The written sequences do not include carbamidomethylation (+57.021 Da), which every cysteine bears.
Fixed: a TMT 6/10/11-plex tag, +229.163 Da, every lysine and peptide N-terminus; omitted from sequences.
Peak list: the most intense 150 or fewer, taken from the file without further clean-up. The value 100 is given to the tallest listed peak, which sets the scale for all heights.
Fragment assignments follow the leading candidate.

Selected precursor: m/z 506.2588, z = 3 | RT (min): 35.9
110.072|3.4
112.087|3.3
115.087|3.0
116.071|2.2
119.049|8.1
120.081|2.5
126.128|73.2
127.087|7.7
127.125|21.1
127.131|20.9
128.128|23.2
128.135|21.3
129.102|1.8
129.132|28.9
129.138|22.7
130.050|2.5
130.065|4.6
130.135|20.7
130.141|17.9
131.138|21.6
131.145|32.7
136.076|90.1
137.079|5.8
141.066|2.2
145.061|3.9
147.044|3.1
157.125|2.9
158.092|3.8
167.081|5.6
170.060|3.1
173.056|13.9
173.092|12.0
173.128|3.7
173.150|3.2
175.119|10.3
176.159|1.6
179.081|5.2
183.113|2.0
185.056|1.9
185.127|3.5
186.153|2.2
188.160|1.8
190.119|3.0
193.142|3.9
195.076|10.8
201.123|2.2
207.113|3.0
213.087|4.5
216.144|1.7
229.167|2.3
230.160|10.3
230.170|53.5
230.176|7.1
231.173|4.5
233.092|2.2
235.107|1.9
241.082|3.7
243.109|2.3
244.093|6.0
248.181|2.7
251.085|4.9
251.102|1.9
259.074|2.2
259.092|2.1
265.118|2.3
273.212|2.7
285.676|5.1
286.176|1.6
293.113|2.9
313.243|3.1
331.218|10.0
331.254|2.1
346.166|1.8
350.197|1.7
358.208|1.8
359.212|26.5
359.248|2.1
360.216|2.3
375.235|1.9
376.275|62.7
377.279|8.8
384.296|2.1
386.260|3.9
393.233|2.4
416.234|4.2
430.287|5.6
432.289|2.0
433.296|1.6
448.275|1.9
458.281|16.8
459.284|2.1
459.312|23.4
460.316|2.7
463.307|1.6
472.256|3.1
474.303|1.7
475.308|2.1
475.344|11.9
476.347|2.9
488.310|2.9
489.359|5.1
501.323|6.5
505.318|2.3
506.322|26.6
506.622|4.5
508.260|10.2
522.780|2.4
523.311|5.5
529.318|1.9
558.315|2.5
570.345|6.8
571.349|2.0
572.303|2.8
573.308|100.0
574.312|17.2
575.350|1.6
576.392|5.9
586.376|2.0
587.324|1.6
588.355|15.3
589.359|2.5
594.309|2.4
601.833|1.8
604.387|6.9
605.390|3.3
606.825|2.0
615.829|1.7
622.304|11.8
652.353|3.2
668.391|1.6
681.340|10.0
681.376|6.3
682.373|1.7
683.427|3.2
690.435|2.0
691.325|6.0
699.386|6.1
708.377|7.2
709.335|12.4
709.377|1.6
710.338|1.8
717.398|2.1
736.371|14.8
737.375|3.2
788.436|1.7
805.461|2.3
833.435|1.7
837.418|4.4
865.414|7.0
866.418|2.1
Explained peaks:
376.28	y1 +K
523.31	y2 +M[Oxidation]
652.35	y3 +E
359.21	b1 +E
458.28	b2 +V
573.31	b3 +D
736.37	b4 +Y
865.41	b5 +E
359.25	y1-NH3
459.31	y2-CH4SO
588.36	y3-CH4SO
717.40	y4-CH4SO
331.22	a1
430.29	a2
708.38	a4
837.42	a5
241.08	internal EE-H2O
259.09	internal EE
265.12	internal YE-CO
293.11	internal YE
136.08	imm(Y)
230.17	cleaved tag
126.13	reporter
127.13	reporter
127.13	reporter
128.13	reporter
128.14	reporter
129.13	reporter
129.14	reporter
130.14	reporter
130.14	reporter
131.14	reporter
131.15	reporter
137.08	imm(Y) 13C
231.17	cleaved tag 13C
360.22	b1 13C
377.28	y1 13C
459.28	b2 13C
460.32	y2-CH4SO 13C
574.31	b3 13C
589.36	y3-CH4SO 13C
709.38	a4 13C
737.38	b4 13C
866.42	b5 13C
Hits:
1. EVDYEEM[Oxidation]K [high, 99%]
Error: +0.9 ppm
Share of listed intensity explained: 65%
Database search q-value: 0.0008
Protein: Desmoglein-2 (DSG2, Q14126)
Order taken from the database: none

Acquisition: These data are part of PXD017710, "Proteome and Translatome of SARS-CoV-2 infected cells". Species of origin: Homo sapiens. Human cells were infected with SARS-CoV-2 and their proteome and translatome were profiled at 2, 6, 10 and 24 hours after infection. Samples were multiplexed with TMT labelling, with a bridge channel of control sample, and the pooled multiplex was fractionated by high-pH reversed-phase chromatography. Recorded for this sample: run type: fraction series; material: cells; fraction: 1. Peptides were generated by digestion with trypsin. MS2 spectra: HCD, acquired on Q Exactive HF.